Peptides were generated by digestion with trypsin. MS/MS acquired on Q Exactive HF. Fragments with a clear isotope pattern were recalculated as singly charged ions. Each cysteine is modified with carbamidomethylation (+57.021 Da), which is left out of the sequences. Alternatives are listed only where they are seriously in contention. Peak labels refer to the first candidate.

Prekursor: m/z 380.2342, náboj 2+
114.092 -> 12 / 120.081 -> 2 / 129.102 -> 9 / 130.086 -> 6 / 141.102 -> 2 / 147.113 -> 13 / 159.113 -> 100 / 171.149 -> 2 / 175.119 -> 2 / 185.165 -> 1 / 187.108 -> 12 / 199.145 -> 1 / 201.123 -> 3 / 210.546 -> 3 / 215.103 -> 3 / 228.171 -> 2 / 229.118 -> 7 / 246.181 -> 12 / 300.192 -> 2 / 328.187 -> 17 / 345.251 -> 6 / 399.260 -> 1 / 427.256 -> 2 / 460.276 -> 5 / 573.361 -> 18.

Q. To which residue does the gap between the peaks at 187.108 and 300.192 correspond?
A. The two peaks differ by 113.084; this matches leucine or isoleucine (L/I), residue mass 113.084.

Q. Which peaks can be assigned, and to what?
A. 129.102: y1-H2O, 130.086: y1-NH3, 147.113: y1, 159.113: a2, 171.149: int VV-CO, 187.108: b2, 199.145: int VV, 201.123: int LD-CO, 215.103: int DV, 228.171: y2-H2O, 229.118: int LD, 246.181: y2, 300.192: b3, 328.187: int VLD, 345.251: y3, 427.256: int VLDV, 460.276: y4, 573.361: y5

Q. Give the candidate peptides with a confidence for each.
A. SVLDVVK
Confidence in the match: very strong, 99%

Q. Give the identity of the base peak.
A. m/z 159.113 is due to a2, that is, the first 2 residues (SV), charge 1+, minus CO.